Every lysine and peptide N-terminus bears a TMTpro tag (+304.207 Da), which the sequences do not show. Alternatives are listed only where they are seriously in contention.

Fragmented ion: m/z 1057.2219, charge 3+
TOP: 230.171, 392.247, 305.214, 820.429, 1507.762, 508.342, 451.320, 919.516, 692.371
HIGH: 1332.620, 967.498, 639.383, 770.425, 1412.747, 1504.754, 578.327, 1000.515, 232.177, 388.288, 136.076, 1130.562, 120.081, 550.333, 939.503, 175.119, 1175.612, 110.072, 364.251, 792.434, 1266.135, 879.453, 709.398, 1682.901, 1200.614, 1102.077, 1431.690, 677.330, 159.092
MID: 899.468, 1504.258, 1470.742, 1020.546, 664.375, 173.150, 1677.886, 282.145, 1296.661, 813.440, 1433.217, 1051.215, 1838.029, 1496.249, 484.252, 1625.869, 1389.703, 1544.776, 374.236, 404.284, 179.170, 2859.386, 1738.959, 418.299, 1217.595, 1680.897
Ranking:
* SWNQFYSDVLGRPTTLTEMMGK, 0.99
Mods: only the fixed ones
Formula: C129[13C]14H223N31[15N]4O41S2
Calculated mass: 3168.6233 Da
Error: +6.5 ppm
Explained intensity: 70%
Bond coverage: 17 of 21
Source protein: UDP-glucuronosyltransferase (Ugt2b1, Q8R084)
Protein positions: 232-253
Observed mass: 3168.644 Da
Marked peaks: b1 (392.25), intact tag (305.21), b4 (820.43), y2 (508.34), y1 (451.32), y14^2 (919.52), b3 (692.37), b8 (1332.62), b5 (967.50), y3 (639.38), y4 (770.43), y10 (1412.75), b2 (578.33), y6 (1000.52), Imm-Y (136.08), b6 (1130.56), Imm-F (120.08), a2 (550.33), a5 (939.50), y18^2 (1175.61), a1 (364.25), a4 (792.43), b19^2 (1266.14), b12^2 (879.45), b18^2 (1200.61), y17^2 (1102.08), b9 (1431.69), Imm-W (159.09), y5 (899.47), y16^2 (1020.55), a3 (664.38), y20^2 (1296.66), y12^2 (813.44), parent-H2O^3 (1051.22), y14 (1838.03), y12 (1625.87), y21^2 (1389.70), b10 (1544.78), y13 (1738.96), b7 (1217.60)

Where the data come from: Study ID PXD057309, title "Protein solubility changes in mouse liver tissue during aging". The material is from Mus musculus. Sample details: run type: fraction series; material: liver; fraction: 15. The proteins underwent trypsin digestion. Acquisition: HCD on Orbitrap Exploris 480.